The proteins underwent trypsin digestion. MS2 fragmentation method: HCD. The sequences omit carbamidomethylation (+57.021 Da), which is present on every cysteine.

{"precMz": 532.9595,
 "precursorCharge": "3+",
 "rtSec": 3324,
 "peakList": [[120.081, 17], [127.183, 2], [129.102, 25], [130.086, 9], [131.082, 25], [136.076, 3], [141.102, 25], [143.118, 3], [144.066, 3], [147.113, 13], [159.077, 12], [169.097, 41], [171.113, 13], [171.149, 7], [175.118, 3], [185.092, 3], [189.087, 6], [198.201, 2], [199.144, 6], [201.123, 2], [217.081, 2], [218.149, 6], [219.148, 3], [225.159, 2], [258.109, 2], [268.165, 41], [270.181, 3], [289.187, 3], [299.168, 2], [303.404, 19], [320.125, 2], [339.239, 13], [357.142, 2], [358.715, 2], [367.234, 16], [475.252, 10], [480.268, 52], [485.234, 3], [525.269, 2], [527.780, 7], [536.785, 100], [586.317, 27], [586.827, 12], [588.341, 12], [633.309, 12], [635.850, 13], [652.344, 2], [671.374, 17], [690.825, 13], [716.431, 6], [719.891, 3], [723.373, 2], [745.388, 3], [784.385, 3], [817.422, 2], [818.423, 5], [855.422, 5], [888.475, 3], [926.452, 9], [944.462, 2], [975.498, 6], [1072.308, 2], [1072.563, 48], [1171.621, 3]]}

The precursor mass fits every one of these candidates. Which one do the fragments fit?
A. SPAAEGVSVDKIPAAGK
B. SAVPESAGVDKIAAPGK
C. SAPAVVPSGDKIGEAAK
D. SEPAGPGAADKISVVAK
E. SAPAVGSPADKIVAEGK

C, that is, SAPAVVPSGDKIGEAAK. Matches (b and y ions) = 4 for A, 3 for B, 17 for C, 3 for D and 7 for E.

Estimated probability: 0.99
Interpreted peaks: 129.102 -> y1-H2O | 130.086 -> y1-NH3 | 131.082 -> a2 | 141.102 -> internal AP-CO | 143.118 -> internal AV-CO | 147.113 -> y1 | 159.077 -> b2 | 169.097 -> internal AP | 171.113 -> internal AV | 171.149 -> internal VV-CO | 185.092 -> internal PS | 199.144 -> internal VV | 201.123 -> y2-NH3 | 218.149 -> y2 | 258.109 -> internal GEA | 268.165 -> internal PAV | 270.181 -> internal AVV | 289.187 -> y3 | 357.142 -> internal PSGD | 358.715 -> y7^2 | 367.234 -> internal PAVV | 475.252 -> y5 | 480.268 -> y15^3 | 485.234 -> internal PSGDK | 527.780 -> y11-H2O^2 | 536.785 -> y11^2 | 586.317 -> y12^2 | 588.341 -> y6 | 635.850 -> y13^2 | 671.374 -> y14^2 | 716.431 -> y7 | 719.891 -> y15^2 | 888.475 -> y9 | 975.498 -> y10 | 1072.563 -> y11 | 1171.621 -> y12